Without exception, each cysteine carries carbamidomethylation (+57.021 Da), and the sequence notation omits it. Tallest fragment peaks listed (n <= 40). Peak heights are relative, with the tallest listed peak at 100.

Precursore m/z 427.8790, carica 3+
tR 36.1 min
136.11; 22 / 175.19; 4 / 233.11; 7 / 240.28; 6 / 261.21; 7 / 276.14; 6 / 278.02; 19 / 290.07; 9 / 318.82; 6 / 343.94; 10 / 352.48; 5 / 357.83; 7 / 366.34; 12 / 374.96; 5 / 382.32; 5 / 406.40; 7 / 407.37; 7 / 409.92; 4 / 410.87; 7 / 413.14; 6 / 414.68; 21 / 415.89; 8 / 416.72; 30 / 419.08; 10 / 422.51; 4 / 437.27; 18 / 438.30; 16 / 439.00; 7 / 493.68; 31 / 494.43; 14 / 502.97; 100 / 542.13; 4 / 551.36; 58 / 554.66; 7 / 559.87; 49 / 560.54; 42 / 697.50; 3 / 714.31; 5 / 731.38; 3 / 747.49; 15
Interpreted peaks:
y1 +R: 175.19
y2 +D: 290.07
y3 +F: 437.27
y4 +N: 551.36
y6 +PV: 747.49
y8++ +EK: 502.97
y9++ +N: 559.87
b2 +YN: 278.02
b3 +E: 407.37
b6 +KPV: 731.38
b6++: 366.34
b2-NH3: 261.21
b7-H2O++ or b7-NH3++: 414.68
Y immonium: 136.11
Candidates:
1. YNEKPVNFDR, secure
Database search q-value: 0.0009 | Protein: Uncharacterized protein (AVEN_51538_1, A0A8X6TCS2) | Observed mass: 1280.615 Da | Residues whose order the peaks leave open: P5-V6

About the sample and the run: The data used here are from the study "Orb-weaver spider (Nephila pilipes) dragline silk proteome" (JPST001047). Species sampled: Nephila pilipes. Conditions of this sample: material: dragline silk. Cleavage enzyme: trypsin. Spectra were acquired on LTQ Orbitrap. MS2 resolution: low (0.5 m/z tolerance).